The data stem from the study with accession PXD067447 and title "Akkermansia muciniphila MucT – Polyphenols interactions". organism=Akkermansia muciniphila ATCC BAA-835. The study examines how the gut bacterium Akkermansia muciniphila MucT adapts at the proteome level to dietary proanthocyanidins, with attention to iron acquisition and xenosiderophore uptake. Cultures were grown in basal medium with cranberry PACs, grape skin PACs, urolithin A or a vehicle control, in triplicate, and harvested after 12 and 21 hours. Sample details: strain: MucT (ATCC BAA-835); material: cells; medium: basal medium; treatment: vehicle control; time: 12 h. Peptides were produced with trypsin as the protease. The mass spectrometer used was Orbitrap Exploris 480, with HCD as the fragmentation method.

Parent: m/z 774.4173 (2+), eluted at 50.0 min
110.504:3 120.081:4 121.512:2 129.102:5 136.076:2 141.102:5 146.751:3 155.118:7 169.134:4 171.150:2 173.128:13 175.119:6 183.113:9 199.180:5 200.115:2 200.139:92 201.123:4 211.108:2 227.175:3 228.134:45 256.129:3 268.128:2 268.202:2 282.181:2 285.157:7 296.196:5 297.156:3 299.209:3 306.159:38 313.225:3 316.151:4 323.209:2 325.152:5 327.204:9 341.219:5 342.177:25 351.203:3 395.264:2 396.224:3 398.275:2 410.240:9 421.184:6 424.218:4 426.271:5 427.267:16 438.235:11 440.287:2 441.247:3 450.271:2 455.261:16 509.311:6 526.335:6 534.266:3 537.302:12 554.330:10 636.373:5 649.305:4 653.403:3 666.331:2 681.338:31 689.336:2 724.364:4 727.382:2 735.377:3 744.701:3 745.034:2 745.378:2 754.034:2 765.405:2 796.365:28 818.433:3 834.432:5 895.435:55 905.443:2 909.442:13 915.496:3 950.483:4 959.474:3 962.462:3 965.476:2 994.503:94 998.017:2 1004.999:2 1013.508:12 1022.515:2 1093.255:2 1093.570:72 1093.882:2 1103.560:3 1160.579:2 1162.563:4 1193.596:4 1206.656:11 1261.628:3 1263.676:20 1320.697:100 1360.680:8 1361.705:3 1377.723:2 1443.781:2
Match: NIGGLVVVDFIDMR, 0.99
PTMs: none | Elemental formula: C69H114N18O20S | Error: +1.5 ppm | Source protein: Ribonuclease G (Amuc_0541, B2UP09) | Location: 351-364 | Taxon: Akkermansia muciniphila | Precursor neutral mass: 1546.820 Da
Labelled peaks: 120.081: imm(F), 175.119: y1, 200.139: a2, 211.108: b2-NH3, 228.134: b2, 268.128: b3-NH3, 285.157: b3, 306.159: y2, 325.152: b4-NH3, 327.204: int. GGLV, 342.177: b4, 421.184: y3, 427.267: a5, 438.235: b5-NH3, 455.261: b5, 526.335: a6, 534.266: y4, 537.302: b6-NH3, 554.330: b6, 636.373: b7-NH3, 653.403: b7, 681.338: y5, 765.405: p-H2O++, 796.365: y6, 895.435: y7, 994.503: y8, 1093.570: y9, 1206.656: y10, 1263.676: y11, 1320.697: y12
Probable second peptide in the scan: IINMSSVIGLVGNIGQANYAASK, charge 3, m/z 774.09; its peaks: 227.175: b2, 341.219: b3, 724.364: y7, 909.442: y9, 915.496: b9, 1193.596: y12